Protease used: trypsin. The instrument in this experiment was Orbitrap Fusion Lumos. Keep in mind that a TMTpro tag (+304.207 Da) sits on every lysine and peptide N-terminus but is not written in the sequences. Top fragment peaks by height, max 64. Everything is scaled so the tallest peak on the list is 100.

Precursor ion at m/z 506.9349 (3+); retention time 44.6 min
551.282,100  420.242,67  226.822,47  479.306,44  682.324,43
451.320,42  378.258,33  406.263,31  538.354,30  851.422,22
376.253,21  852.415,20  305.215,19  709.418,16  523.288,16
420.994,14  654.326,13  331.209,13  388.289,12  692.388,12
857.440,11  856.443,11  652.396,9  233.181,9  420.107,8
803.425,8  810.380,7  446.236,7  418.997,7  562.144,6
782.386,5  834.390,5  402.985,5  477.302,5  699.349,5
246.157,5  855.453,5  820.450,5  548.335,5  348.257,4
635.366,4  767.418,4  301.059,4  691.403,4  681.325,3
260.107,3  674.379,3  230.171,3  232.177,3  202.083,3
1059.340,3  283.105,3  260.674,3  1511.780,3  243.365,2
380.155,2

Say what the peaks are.
int(NS) at 202.083; int(MQ) at 260.107; y2-H2O++ at 260.674; cleaved tag at 305.215; b1 at 420.242; y1 at 451.320; a2 at 523.288; y2 at 538.354; b2 at 551.282; y3-NH3 at 635.366; y3 at 652.396; a3 at 654.326; b3 at 682.324; y4-H2O at 691.403; y4-NH3 at 692.388; y4 at 709.418; a4 at 782.386; b4 at 810.380; y5-NH3 at 820.450

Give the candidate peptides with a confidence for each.
DMMQGNSK
Assignment confidence: 0.99
Runners-up: none